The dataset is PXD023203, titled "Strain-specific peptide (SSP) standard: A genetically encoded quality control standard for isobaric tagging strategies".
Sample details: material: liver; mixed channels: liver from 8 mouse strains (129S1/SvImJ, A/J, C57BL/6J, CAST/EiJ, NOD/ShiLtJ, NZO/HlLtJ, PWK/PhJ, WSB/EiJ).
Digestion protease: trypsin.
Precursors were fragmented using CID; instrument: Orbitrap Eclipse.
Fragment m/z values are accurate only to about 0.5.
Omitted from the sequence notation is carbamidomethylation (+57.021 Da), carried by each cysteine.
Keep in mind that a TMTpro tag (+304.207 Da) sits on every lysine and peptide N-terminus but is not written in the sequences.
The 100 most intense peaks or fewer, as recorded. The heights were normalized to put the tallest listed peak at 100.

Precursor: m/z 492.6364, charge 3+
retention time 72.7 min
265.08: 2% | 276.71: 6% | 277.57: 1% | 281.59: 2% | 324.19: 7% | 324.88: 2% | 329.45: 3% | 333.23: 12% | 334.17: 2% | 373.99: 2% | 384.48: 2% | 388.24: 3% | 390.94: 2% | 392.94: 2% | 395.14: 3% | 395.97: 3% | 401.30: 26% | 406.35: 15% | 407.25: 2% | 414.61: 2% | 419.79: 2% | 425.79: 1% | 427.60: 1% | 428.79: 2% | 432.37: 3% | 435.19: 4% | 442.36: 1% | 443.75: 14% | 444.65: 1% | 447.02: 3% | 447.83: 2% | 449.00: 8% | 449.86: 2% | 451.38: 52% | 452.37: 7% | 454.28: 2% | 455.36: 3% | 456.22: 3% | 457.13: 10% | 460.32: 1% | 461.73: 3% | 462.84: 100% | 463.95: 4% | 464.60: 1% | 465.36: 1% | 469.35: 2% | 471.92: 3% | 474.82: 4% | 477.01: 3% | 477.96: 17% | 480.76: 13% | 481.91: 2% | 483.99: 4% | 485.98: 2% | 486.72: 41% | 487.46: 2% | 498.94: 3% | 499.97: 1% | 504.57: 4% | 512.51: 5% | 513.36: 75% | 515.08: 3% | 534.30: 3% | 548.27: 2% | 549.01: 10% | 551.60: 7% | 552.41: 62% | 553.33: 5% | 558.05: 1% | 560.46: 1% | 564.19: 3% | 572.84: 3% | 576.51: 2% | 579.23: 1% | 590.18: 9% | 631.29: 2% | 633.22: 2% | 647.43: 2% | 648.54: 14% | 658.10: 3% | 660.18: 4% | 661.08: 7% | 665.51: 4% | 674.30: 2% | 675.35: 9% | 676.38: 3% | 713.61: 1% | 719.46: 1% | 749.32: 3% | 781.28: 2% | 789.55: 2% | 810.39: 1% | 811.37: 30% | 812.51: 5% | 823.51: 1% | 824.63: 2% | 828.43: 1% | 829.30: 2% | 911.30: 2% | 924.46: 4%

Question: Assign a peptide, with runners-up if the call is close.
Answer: TELYITK [good]

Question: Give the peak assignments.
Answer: 333.23 -> y3++ | 406.35 -> b1 or b4++ | 451.38 -> y1 | 452.37 -> y1 isotope | 462.84 -> b5++ | 486.72 -> p-H2O+++ | 513.36 -> b6++ | 552.41 -> y2 | 553.33 -> y2 isotope | 648.54 -> b3 or y3-NH3 | 665.51 -> y3 | 811.37 -> b4 | 812.51 -> b4 isotope

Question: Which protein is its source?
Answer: 11-beta-hydroxysteroid dehydrogenase 1 (Hsd11b1, P50172), residues 199 to 205.